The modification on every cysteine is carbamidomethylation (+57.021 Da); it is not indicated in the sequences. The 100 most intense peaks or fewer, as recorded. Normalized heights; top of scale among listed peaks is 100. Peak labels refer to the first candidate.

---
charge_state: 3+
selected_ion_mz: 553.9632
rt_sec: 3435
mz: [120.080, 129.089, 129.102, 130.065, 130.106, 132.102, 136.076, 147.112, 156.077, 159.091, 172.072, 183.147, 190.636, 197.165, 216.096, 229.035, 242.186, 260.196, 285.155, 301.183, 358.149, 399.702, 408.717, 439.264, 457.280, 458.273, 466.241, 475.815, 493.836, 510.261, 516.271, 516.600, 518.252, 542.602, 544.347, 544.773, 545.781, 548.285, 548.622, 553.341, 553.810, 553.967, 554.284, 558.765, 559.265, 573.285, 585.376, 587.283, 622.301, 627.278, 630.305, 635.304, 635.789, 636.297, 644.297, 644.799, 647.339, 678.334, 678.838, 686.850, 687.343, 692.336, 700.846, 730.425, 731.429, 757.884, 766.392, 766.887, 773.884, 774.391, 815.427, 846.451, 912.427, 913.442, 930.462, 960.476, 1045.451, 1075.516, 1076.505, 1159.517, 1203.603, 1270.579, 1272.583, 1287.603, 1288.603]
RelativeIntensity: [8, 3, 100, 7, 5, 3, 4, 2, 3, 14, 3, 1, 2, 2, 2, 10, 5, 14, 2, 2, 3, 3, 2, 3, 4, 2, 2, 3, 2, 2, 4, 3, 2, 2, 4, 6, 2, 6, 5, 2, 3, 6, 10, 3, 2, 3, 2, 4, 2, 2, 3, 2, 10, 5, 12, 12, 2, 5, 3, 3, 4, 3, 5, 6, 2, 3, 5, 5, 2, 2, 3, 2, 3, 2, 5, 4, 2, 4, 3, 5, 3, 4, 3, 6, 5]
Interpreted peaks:
- y1, 132.102
- imm. W, 159.091
- int(GGT), 216.096
- y2-H2O, 242.186
- y2, 260.196
- int(GNI), 285.155
- int(WGN), 358.149
- b8-NH3(2+), 399.702
- b5-H2O, 439.264
- b5, 457.280
- y5, 544.347
- prec-NH3(3+), 548.285
- prec-NH3(3+) 13C, 548.622
- b10(2+), 558.765
- b10(2+) 13C, 559.265
- b6, 585.376
- b11(2+), 587.283
- b12-H2O(2+), 635.304
- b12-NH3(2+), 635.789
- b12(2+), 644.297
- b12(2+) 13C, 644.799
- b13-NH3(2+), 692.336
- b13(2+), 700.846
- y6, 730.425
- y6 13C, 731.429
- y14-NH3(2+), 757.884
- y14(2+), 766.392
- y14(2+) 13C, 766.887
- b8, 815.427
- b9-H2O, 912.427
- b9-NH3, 913.442
- b9, 930.462
- y8, 960.476
- y9, 1075.516
- y10, 1203.603
- b12-NH3, 1270.579
- b12, 1287.603
- b12 13C, 1288.603
Suggested sequence: KGGTLKDDDWGNIKI
Match confidence: 99%
Modifications: none
Monoisotopic mass: 1658.8628 Da
Mass error: +3.0 ppm
Intensity explained: 42%
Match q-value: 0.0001
Precursor neutral mass: 1658.868 Da
Residues whose order the peaks leave open: G2-L5

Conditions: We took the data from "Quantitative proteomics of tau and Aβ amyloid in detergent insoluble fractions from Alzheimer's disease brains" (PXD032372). Sample: Homo sapiens. The sample: material: frontal cortex; clinical group: Alzheimer's disease. Proteins were subjected to digestion with Lys-N. MS instrument: Orbitrap Eclipse | fragmentation: HCD.